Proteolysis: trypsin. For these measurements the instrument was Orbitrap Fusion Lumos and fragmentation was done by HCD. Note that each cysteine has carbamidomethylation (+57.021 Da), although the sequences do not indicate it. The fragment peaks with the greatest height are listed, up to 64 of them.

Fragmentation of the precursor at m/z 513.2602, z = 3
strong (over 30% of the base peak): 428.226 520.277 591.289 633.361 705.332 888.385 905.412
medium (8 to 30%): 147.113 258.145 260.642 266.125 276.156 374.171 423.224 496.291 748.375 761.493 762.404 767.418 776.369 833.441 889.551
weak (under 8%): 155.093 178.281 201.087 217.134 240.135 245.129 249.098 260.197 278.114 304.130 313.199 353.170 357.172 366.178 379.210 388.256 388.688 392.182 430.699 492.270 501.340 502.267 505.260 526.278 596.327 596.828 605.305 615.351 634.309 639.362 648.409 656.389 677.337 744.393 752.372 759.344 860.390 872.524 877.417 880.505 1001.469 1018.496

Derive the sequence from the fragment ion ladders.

Since the precursor at m/z 513.2602 has charge 3+, its neutral mass is 1536.759 Da.

Starting from water plus a proton (19.018), the y series reads from the C-terminus:
y1 147.113: +128.095 = K
y2 276.156: +129.043 = E
y3 423.224: +147.068 = F
y4 520.277: +97.053 = P
y5 633.361: +113.084 = L/I
y6 762.404: +129.043 = E
y7 833.441: +71.037 = A
What is left from the last y ion to MH+: 704.33 = an unread stretch

b ladder, starting at 1.007 for a proton, read from the N-terminus:
b? 313.199: +312.192 = possibly R + R
b? 428.226: +115.027 = D
b? 591.289: +163.063 = Y
b? 705.332: +114.043 = N
b? 776.369: +71.037 = A
b? 905.412: +129.043 = E
b? 1018.496: +113.084 = L/I

Partial sequence: [312.192]DYNAELPFEK. Leu and Ile weigh the same, so both are written L.

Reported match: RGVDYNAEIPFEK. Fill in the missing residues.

RGV weighs 312.191, for the gap of 312.192.
Calculated mass 1536.757 Da; observed 1536.759 Da.

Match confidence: secure, 99%
Peak identities: [(520.277, "y4"), (428.226, "b4"), (705.332, "b6"), (591.289, "b5"), (888.385, "b8-NH3"), (633.361, "y5"), (905.412, "b8"), (762.404, "y6"), (776.369, "b7"), (833.441, "y7"), (374.171, "internal PFE"), (260.642, "y4++"), (276.156, "y2"), (147.113, "y1"), (423.224, "y3"), (258.145, "y2-H2O"), (748.375, "a7"), (245.129, "internal PF"), (217.134, "internal PF-CO"), (313.199, "b3"), (388.688, "b7++"), (744.393, "y6-H2O"), (502.267, "y4-H2O"), (353.170, "b6++"), (759.344, "b7-NH3"), (677.337, "a6"), (201.087, "internal AE"), (278.114, "internal YN"), (877.417, "a8"), (1018.496, "b9"), (615.351, "y5-H2O"), (1001.469, "b9-NH3")]
Likely co-fragmented peptide: HQLFLQLK/2 at m/z 513.81, with y2 260.197, b2 266.125, b3 379.210, y3 388.256, y4 501.340, b4 526.278, b5 639.362, y5 648.409, y6 761.493, b6 767.418, b7 880.505, y7 889.551